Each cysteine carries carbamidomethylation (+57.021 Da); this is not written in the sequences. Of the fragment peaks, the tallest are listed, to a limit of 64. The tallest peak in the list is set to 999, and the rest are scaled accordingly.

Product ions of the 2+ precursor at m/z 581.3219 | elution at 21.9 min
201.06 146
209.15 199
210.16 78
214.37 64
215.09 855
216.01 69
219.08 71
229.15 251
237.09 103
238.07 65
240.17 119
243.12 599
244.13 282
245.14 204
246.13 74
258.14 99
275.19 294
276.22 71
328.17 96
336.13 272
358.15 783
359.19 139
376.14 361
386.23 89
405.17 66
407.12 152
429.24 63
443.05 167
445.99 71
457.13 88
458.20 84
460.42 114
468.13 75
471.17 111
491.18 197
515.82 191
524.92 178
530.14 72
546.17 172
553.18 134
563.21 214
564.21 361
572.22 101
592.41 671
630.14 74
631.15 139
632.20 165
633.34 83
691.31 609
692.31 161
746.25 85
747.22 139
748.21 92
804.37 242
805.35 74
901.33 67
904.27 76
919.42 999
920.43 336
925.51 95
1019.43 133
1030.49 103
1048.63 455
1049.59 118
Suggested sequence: IEDIVTSEKK (99%)
Modified residues: none
Monoisotopic mass: 1160.6289 Da
Precursor mass error: +0.3 ppm
Bond coverage: 7 of 9
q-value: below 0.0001
Measured neutral mass: 1160.629 Da
Order taken from the database: S7-E8
Annotation: y8 919.42, a2 215.09, b3 358.15, y5 592.41, y6 691.31, b2 243.12, y9 1048.63, y8 isotope 920.43, y2 275.19, y7 804.37, y4 491.18, y9 2+ 524.92, y6 isotope 692.31, b3 isotope 359.19, y9 isotope 1049.59, y8 2+ 460.42, b4 471.17, y9-H2O 1030.49, p-H2O 2+ 572.22, y2-NH3 258.14, y3-H2O 386.23, y7 isotope 805.35, y8-H2O 901.33

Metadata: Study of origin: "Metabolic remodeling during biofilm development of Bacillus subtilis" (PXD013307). Sample organism: Bacillus subtilis subsp. subtilis NCIB 3610 = ATCC 6051 = DSM 10. Sample conditions: strain: NCIB 3610; material: pellicle biofilm cells; time: 32 h. The digest was prepared with trypsin. The experiment used HCD for fragmentation. Fragment m/z values are accurate only to about 0.5.